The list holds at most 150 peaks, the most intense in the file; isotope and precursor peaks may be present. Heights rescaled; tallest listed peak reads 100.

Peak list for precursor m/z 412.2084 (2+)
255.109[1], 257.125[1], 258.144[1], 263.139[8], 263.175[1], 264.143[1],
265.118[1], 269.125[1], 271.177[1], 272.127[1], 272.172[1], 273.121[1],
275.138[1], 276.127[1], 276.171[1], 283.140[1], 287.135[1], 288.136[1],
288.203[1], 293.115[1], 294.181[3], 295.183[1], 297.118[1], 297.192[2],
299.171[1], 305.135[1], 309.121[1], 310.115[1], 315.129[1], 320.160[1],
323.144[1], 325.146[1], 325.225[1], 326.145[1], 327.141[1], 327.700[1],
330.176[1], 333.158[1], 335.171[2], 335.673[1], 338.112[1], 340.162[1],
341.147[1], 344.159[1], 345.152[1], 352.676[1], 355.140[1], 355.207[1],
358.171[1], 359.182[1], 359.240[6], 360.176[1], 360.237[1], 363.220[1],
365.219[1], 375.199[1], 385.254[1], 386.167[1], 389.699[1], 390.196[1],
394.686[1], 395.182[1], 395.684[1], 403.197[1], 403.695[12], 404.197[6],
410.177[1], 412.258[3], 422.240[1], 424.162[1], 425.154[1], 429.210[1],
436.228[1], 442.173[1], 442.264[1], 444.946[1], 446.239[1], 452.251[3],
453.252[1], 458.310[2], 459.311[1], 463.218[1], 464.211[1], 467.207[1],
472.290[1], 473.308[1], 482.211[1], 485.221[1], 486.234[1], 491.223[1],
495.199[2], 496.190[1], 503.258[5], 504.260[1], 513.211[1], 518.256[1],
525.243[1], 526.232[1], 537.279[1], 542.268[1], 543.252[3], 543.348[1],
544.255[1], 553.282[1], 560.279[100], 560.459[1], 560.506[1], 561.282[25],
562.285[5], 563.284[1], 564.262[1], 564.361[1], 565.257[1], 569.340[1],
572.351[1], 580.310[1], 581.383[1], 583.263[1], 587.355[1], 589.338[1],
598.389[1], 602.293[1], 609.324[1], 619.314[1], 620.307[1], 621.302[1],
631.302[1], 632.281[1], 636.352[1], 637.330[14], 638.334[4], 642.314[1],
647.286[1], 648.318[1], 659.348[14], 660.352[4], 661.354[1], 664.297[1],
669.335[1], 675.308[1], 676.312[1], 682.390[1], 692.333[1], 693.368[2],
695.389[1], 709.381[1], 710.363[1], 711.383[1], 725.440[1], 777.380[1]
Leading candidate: WGQSAFK [high]
Molecular formula: C39H54N10O10
Monoisotopic mass: 822.4024 Da
Intensity explained: 16%
Precursor neutral mass: 822.402 Da
Order not shown by the fragments: F6-K7
Peak labels:
y2-H2O	276.171
y2	294.181
y2 isotope	295.183
b3-NH3	355.140
y3	365.219
p-NH3^2+	403.695
p-NH3^2+ isotope	404.197
b4-NH3	442.173
y4	452.251
y4 isotope	453.252
b5-NH3	513.211
y5	580.310
y6-NH3	620.307
y6	637.330
y6 isotope	638.334

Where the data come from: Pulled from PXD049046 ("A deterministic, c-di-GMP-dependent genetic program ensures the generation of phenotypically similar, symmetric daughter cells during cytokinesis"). The material is from Myxococcus xanthus. Conditions of this sample: material: cells; treatment: biotin 100 µM and cephalexin 35 µg/ml; time: 4 h; medium: 1% CTT liquid medium; extract: streptavidin enrichment of biotinylated proteins, on-bead tryptic digest. The peptides result from digestion with trypsin. Fragment spectra were generated by HCD and measured on Orbitrap Exploris 480.